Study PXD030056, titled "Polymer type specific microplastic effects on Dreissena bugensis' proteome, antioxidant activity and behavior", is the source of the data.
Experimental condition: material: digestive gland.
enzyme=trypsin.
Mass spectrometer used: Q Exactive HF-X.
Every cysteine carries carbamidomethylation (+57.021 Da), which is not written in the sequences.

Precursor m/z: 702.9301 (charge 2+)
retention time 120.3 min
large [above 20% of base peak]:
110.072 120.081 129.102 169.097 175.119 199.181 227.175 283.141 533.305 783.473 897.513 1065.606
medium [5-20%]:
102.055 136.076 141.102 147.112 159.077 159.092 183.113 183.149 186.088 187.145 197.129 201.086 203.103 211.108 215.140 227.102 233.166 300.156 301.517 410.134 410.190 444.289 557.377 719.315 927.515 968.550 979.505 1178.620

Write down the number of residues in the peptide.
Residue count: 13.

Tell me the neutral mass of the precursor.
1403.846 Da, found by subtracting 1.00728 from the m/z and multiplying the difference by 2.

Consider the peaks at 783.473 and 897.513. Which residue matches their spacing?
The match is asparagine (N): gap 114.040, residue mass 114.043.

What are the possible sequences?
LLLPANPEIGVLR (confidence 99%)

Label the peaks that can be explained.
y10 1065.61 | b2 227.18 | y7 783.47 | a2 199.18 | internal PAN 283.14 | y8 897.51 | y1 175.12 | internal PA 169.10 | y10++ 533.31 | internal EIG 300.16 | y9 968.55 | internal PA-CO 141.10 | y5 557.38 | internal PE 227.10 | Imm-E 102.06 | y4 444.29 | internal AN 186.09

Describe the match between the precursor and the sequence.
The computed m/z is 702.9323; the error is therefore -3.1 ppm.

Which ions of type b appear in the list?
b2.